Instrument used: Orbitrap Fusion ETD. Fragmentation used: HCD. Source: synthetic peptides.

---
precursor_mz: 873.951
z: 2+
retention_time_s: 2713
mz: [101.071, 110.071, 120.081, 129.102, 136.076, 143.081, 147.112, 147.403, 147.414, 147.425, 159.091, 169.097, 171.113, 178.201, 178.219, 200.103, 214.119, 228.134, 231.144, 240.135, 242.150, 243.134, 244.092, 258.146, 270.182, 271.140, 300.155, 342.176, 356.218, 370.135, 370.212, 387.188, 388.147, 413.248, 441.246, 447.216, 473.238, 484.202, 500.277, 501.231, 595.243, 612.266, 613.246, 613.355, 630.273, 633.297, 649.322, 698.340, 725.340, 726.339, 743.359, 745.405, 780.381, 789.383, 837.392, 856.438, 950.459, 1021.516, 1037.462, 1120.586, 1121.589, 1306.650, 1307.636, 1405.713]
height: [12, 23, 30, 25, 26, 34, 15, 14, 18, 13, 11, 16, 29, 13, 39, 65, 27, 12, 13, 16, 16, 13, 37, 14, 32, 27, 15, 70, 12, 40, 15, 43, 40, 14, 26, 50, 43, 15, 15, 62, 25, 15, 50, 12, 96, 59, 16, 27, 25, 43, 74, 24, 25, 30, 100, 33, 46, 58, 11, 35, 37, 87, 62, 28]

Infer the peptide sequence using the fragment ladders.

Precursor neutral mass is 1745.887 Da (m/z 873.951, charge state 2+).

The y ions, taken from the C-terminus, build up from water plus a proton (19.018):
y1 147.112: +128.094 = K
y? 447.216: +300.104 = a gap (could be H + Y, or N + W, in either order)
y? 633.297: +186.081 = W
y? 780.381: +147.084 = F
y? 837.392: +57.011 = G
y? 950.459: +113.067 = L/I
y? 1021.516: +71.057 = A
y? 1120.586: +99.070 = V
y? 1306.650: +186.064 = a gap (could be W, or A + D, or E + G, in either order)
y? 1405.713: +99.063 = V
Last y ion to MH+: 341.18 = unidentified residues

b ladder (N-terminus first), start = proton (1.007):
b2 143.081: +142.074 = perhaps A + A
b3 214.119: +71.038 = A
b4 342.176: +128.057 = Q
b5 441.246: +99.070 = V

Result: [142.074]AQV[186.064]VALGFW[300.104]K, incomplete where a mass is shown. I and L are not distinguished.

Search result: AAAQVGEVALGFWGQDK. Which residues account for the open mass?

- AA: calculated 142.074, observed 142.074
- GE: calculated 186.064, observed 186.064
- GQD: calculated 300.107, observed 300.104
Whole peptide: calculated 1745.874 Da, measured 1745.887.

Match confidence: 90%
Peak identities: y(1) +K = 147.112, y(4) +GQD = 447.216, y(5) +W = 633.297, y(6) +F = 780.381, y(7) +G = 837.392, y(8) +L = 950.459, y(9) +A = 1021.516, y(10) +V = 1120.586, y(12) +GE = 1306.650, y(13) +V = 1405.713, b(2) +AA = 143.081, b(3) +A = 214.119, b(4) +Q = 342.176, b(5) +V = 441.246, y(1)-H2O = 129.102, a(5) = 413.248, internal ALG = 242.150, internal AAQ = 271.140, internal EVA = 300.155, internal AAQV = 370.212, immonium Q = 101.071, immonium F = 120.081, immonium W = 159.091, y(10) iso1 = 1121.589, y(12) iso1 = 1307.636